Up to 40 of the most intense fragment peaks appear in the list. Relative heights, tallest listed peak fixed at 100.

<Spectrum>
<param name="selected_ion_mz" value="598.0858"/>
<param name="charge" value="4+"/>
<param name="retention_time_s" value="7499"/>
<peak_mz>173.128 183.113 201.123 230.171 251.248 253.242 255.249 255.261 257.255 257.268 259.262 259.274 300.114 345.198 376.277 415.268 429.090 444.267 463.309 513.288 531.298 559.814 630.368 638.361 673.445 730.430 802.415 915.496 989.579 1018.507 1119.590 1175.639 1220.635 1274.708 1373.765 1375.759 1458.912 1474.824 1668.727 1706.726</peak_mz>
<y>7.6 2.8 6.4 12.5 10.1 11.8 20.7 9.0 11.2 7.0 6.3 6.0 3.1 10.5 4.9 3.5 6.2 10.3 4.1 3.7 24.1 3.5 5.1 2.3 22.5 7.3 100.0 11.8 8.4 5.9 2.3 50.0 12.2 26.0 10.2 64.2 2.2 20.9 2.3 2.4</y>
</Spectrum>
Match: (+229.16)-DVSVGDIVTVGEC(+57.02)RPLSK(+229.16)
Certainty: very high, 99%
Alternatives: none close
Calculated monoisotopic mass: 2388.3088 Da; Error: +2.2 ppm; Intensity explained: 74%; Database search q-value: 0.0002; Protein's organism: Cyprinodon variegatus; Precursor neutral mass: 2388.314 Da; Stretches of unproven order: G5-D6, C13-R14, P15-L16
Explained peaks: 173.13 -> int VT-CO, 183.11 -> int VT-H2O, 201.12 -> int VT, 230.17 -> intact tag, 345.20 -> b1, 376.28 -> y1, 444.27 -> b2, 463.31 -> y2, 513.29 -> b3-H2O, 531.30 -> b3, 559.81 -> y7^2, 630.37 -> b4, 673.45 -> y4, 802.42 -> b6, 915.50 -> b7, 989.58 -> y6, 1175.64 -> y8, 1274.71 -> y9, 1375.76 -> y10, 1474.82 -> y11

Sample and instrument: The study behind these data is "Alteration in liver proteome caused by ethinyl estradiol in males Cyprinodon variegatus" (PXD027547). This one is from Cyprinodon variegatus. Recorded for this sample: run type: fraction series; material: liver; sex: male; TMT mix: 5 ethinyl estradiol 100 ng/L pools and 5 solvent control (DMSO) pools; time: 7 days exposure. Enzymatic digestion was performed using trypsin. MS instrument: LTQ Orbitrap Elite.